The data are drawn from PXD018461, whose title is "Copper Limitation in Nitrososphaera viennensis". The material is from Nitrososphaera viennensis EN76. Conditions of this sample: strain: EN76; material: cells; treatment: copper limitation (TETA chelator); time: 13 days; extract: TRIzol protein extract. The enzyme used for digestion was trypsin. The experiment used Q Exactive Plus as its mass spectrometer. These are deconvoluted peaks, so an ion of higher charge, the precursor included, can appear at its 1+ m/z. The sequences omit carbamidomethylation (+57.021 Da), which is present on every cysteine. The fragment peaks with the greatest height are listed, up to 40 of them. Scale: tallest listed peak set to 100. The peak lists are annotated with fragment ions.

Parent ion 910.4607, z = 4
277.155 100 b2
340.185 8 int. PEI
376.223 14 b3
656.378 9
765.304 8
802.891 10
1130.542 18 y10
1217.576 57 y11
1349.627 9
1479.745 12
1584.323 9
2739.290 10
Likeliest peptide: YLVLDGWIKENFPEIFAAALMSPAEEDRQSAK [tentative, 60%]
Observed mass: 3637.814 Da